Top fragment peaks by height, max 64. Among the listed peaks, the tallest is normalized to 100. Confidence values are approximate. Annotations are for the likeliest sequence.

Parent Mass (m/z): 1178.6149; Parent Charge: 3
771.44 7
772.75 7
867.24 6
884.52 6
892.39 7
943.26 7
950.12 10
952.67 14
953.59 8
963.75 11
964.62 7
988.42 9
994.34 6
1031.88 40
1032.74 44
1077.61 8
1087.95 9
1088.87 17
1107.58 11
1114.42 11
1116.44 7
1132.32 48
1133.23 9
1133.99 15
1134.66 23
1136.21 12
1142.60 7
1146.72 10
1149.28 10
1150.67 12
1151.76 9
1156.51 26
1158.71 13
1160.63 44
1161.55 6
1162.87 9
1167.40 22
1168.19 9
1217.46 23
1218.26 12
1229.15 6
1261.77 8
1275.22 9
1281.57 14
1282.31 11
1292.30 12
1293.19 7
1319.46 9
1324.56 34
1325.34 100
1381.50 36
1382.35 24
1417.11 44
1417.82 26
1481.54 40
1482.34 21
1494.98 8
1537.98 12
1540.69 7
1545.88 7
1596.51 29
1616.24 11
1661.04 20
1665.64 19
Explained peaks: 771.44 is b7, 884.52 is b8, 892.39 is y8, 952.67 is y18^2, 988.42 is y19^2, 1031.88 is y20^2, 1087.95 is y21^2, 1107.58 is b22^2, 1167.40 is y23^2, 1324.56 is y26^2
First choice: IVETQEAISQVASISAGDEEVGKLIAEAM(+15.99)EIVGK picked at isotope +3
Estimated probability: 45%
Not ruled out: IVETQEAISQ(+0.98)VASISAGDEEVGKLIAEAM(+15.99)EIVGK picked at isotope +2 (30%)
Deamidation and a 13C precursor both add about 1 Da.

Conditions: Derived from Clostridioides difficile 630. Sample conditions: strain: 630Δerm; material: cells; extract: cytosolic protein fraction; medium: brain heart infusion (BHI) complex medium; time: early stationary phase; internal standard: 15N-labelled cells grown on 15N-CDCM. The sample was digested using trypsin. These are CID spectra acquired on LTQ Orbitrap Velos. MS2 resolution: low (0.5 m/z tolerance).